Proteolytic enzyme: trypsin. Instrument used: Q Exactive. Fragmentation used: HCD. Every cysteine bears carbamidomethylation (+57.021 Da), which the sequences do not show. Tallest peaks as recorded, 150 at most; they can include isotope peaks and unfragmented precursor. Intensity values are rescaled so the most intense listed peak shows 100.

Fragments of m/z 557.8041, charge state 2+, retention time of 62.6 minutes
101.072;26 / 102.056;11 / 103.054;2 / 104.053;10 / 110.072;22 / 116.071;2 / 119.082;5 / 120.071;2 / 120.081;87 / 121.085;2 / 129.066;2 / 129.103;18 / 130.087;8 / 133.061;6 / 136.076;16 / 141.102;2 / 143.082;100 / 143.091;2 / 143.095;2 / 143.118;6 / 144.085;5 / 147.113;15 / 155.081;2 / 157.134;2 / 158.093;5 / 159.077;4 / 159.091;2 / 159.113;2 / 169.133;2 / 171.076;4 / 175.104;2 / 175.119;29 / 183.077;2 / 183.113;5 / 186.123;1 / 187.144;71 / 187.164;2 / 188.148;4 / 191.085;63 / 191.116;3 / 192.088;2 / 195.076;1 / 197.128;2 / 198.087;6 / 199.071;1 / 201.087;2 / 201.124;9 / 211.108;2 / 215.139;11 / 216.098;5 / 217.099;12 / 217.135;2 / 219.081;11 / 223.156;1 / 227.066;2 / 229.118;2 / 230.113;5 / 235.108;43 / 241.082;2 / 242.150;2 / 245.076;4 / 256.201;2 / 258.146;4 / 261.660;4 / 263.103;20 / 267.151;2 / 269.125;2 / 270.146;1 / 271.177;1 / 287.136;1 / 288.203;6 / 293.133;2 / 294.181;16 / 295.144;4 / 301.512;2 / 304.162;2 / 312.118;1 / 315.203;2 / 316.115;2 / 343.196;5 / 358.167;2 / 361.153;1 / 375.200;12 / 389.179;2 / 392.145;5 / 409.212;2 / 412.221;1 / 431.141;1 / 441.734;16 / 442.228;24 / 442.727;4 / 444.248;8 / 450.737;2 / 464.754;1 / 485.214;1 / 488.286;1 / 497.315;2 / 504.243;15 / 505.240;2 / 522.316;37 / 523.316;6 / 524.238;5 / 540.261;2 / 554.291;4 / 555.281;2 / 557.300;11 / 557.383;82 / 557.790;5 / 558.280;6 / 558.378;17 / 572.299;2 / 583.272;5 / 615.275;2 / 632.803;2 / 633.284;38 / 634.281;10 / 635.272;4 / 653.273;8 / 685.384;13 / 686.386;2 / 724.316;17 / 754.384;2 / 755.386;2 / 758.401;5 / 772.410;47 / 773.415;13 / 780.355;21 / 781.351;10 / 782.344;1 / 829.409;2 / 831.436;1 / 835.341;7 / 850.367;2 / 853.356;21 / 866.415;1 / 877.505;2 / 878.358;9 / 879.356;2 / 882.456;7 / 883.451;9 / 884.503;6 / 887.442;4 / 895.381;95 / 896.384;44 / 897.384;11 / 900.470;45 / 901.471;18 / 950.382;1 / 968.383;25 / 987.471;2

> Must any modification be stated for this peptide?
No modification to report.

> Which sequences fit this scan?
1) TLQSYPHLR (0.98)

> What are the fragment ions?
101.072 = immonium Q, 110.072 = immonium H, 136.076 = immonium Y, 158.093 = y1-NH3, 175.119 = y1, 187.144 = a2, 188.148 = a2 isotope, 197.128 = b2-H2O, 215.139 = b2, 261.660 = y4++, 271.177 = y2-NH3, 288.203 = y2, 315.203 = a3, 343.196 = b3, 412.221 = b4-H2O, 441.734 = y7-H2O++, 442.228 = y7-NH3++, 442.727 = y7-NH3++ isotope, 450.737 = y7++, 485.214 = int. SYPH, 522.316 = y4, 523.316 = y4 isotope, 685.384 = y5, 686.386 = y5 isotope, 772.410 = y6, 773.415 = y6 isotope, 882.456 = y7-H2O, 883.451 = y7-NH3, 900.470 = y7, 901.471 = y7 isotope
Probable second peptide in the scan: SMDFEEAER, charge 2, m/z 557.23; its peaks: 219.081 = b2, 304.162 = y2, 375.200 = y3, 504.243 = y4, 633.284 = y5, 780.355 = y6, 895.381 = y7